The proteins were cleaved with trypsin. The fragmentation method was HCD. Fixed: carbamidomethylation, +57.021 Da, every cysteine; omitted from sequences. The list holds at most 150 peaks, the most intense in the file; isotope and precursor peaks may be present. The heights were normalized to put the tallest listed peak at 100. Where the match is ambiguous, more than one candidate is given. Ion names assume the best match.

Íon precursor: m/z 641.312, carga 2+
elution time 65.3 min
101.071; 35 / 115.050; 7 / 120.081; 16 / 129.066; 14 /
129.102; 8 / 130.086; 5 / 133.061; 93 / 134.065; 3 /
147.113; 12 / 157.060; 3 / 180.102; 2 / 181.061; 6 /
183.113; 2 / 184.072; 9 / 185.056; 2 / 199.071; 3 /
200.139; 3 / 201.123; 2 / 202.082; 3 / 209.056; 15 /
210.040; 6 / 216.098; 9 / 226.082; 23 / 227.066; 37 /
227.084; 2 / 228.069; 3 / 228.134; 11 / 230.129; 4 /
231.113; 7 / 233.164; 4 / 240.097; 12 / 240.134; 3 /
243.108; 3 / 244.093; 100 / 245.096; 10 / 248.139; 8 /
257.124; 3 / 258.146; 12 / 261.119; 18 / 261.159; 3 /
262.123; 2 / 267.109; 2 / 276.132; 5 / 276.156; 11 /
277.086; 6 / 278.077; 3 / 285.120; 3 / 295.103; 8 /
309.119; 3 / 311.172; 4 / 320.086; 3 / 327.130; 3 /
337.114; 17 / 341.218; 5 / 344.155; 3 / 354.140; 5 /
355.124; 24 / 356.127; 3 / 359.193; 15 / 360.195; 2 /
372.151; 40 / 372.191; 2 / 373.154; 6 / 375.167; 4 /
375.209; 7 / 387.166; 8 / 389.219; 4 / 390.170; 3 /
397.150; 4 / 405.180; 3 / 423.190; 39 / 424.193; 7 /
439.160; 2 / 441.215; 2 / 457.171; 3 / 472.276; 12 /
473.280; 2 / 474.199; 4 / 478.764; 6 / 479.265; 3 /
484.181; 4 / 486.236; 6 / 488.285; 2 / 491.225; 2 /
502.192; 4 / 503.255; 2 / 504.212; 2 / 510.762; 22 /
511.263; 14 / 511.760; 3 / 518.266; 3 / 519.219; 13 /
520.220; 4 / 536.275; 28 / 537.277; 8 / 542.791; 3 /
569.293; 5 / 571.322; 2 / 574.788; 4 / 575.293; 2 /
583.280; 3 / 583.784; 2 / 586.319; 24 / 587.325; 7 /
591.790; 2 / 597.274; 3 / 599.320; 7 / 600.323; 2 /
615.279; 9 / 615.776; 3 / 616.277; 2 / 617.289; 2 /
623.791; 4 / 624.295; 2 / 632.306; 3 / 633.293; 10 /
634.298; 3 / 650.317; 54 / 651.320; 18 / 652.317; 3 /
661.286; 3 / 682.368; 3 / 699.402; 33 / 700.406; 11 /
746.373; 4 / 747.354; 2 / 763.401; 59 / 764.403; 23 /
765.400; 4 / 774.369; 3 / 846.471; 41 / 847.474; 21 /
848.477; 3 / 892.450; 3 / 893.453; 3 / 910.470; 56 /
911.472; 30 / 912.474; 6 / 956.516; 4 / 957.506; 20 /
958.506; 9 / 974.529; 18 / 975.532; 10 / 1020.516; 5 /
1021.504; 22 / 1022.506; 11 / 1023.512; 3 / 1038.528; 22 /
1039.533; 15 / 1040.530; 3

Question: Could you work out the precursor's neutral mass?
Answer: Take the m/z, subtract 1.00728, multiply what remains by 2, and you get 1280.609 Da.

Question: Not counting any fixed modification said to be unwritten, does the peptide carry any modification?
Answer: Yes, list oxidation on M8.

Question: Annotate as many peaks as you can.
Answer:
147.11 → y1
276.16 → y2
423.19 → y3
536.28 → y4
650.32 → y5
763.40 → y6
910.47 → y7
1038.53 → y8
244.09 → b2
372.15 → b3
519.22 → b4
632.31 → b5
129.10 → y1-H2O
130.09 → y1-NH3
258.15 → y2-H2O
359.19 → y3-CH4SO
405.18 → y3-H2O
472.28 → y4-CH4SO
518.27 → y4-H2O
586.32 → y5-CH4SO
633.29 → y5-NH3
699.40 → y6-CH4SO
746.37 → y6-NH3
846.47 → y7-CH4SO
974.53 → y8-CH4SO
1020.52 → y8-H2O
1021.50 → y8-NH3
510.76 → y8-H2O(2+)
574.79 → y9-H2O(2+)
226.08 → b2-H2O
227.07 → b2-NH3
354.14 → b3-H2O
355.12 → b3-NH3
502.19 → b4-NH3
615.28 → b5-NH3
216.10 → a2
344.16 → a3
491.23 → a4
200.14 → LN-CO internal
228.13 → LN internal
233.16 → FL-CO internal
248.14 → QF-CO internal
257.12 → QQ internal
261.16 → FL internal
276.13 → QF internal
277.09 → M(+15.99)E internal
341.22 → LNL internal
375.17 → NLM(+15.99) internal
389.22 → QFL internal
390.17 → LM(+15.99)E internal
488.29 → FLNL internal
504.21 → NLM(+15.99)E internal
101.07 → imm. Q
120.08 → imm. F
227.08 → b2-H2O M+1
228.07 → b2-NH3 M+1
245.10 → b2 M+1
356.13 → b3-NH3 M+1
360.20 → y3-CH4SO M+1
373.15 → b3 M+1
424.19 → y3 M+1
473.28 → y4-CH4SO M+1
511.26 → y8-H2O(2+) M+1
511.76 → y8-H2O(2+) M+2
520.22 → b4 M+1
537.28 → y4 M+1
575.29 → y9-H2O(2+) M+1
587.33 → y5-CH4SO M+1
616.28 → b5-NH3 M+1
634.30 → y5-NH3 M+1
651.32 → y5 M+1
700.41 → y6-CH4SO M+1
764.40 → y6 M+1
765.40 → y6 M+2
847.47 → y7-CH4SO M+1
848.48 → y7-CH4SO M+2
911.47 → y7 M+1
912.47 → y7 M+2
975.53 → y8-CH4SO M+1
1022.51 → y8-NH3 M+1
1023.51 → y8-NH3 M+2
1039.53 → y8 M+1
1040.53 → y8 M+2

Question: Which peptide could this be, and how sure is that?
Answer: DQQFLNLM(+15.99)EK
Assignment confidence: secure